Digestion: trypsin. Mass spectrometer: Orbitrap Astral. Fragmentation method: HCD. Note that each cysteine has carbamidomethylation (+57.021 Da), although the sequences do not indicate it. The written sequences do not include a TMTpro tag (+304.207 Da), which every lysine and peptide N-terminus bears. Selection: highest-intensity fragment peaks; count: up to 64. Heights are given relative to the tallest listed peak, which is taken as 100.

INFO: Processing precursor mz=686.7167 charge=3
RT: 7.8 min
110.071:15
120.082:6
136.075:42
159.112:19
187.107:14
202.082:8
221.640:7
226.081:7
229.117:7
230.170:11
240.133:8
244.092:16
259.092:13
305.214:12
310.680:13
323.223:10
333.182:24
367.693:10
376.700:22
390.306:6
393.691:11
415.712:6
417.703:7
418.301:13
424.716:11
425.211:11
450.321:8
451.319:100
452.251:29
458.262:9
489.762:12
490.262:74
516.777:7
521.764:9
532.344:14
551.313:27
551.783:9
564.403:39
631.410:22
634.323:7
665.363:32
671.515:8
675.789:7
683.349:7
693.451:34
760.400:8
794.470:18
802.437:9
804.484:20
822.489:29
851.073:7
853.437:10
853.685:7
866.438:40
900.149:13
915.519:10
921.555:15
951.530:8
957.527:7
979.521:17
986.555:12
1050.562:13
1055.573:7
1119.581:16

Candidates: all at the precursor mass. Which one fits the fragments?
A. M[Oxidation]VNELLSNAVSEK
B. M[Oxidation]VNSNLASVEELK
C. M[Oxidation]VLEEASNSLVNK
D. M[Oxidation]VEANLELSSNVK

Option: B; peptide: M[Oxidation]VNSNLASVEELK.

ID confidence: confident, 99%
What each peak is:
451.32: y(1)
564.40: y(2)
693.45: y(3)
822.49: y(4)
921.56: y(5)
452.25: b(1)
551.31: b(2)
665.36: b(3)
866.44: b(5)
979.52: b(6)
1050.56: b(7)
804.48: y(4)-H2O
802.44: b(5)-CH4SO
915.52: b(6)-CH4SO
986.56: b(7)-CH4SO
1119.58: b(8)-H2O
951.53: a(6)
305.21: tag ion